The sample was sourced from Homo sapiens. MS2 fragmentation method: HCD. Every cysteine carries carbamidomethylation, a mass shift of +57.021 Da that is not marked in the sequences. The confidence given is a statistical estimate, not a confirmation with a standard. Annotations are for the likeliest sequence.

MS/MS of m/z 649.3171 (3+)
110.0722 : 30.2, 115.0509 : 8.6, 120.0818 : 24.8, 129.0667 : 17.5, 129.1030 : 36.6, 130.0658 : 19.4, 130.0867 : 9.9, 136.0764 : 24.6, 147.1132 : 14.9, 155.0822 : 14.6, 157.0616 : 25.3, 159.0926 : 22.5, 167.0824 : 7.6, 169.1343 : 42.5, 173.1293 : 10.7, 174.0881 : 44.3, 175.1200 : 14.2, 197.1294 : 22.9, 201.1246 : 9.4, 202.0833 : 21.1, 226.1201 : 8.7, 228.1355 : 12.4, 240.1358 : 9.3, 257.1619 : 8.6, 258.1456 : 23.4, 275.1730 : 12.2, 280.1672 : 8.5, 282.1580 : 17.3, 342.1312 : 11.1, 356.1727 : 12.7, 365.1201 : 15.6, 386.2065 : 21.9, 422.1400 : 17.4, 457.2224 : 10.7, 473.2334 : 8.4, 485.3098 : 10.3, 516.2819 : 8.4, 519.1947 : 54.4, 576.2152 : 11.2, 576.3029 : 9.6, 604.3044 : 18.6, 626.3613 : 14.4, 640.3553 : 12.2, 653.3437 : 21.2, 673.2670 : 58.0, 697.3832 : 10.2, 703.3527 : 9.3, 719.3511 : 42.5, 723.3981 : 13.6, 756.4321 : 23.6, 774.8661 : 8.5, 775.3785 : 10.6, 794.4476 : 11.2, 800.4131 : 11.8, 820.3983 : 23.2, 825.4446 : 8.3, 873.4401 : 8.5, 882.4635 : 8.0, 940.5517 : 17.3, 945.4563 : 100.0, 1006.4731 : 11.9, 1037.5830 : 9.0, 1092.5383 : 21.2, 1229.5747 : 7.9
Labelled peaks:
m/z 147.1132: y1
m/z 275.1730: y2
m/z 719.3511: y6
m/z 945.4563: y8
m/z 473.2334: y8++
m/z 1092.5383: y9
m/z 1229.5747: y10
m/z 774.8661: y13++
m/z 202.0833: b2
m/z 129.1030: y1-H2O
m/z 130.0867: y1-NH3
m/z 257.1619: y2-H2O
m/z 258.1456: y2-NH3
m/z 386.2065: y3-H2O
m/z 174.0881: a2
m/z 342.1312: internal PED
m/z 356.1727: internal FAH
m/z 457.2224: internal TFAH
m/z 516.2819: internal PVTFA
m/z 653.3437: internal PVTFAH
m/z 110.0722: Imm-H
m/z 120.0818: Imm-F
Proposed peptide: NSPVTFAHFPEDTVEQK
Est. probability: 99%
PTMs: none
Elemental formula: C87H128N22O29
Precursor mass error: +4.0 ppm
Cleavages seen: 8 of 16
Source protein: Medium-chain acyl-CoA ligase ACSF2, mitochondrial (ACSF2, Q96CM8)
Position in protein: 413-429
Taxon: Homo sapiens
Neutral mass: 1944.929 Da
Residues the ladder does not order: N1-S2, P3-V4, T5-A7, P10-E11, D12-E15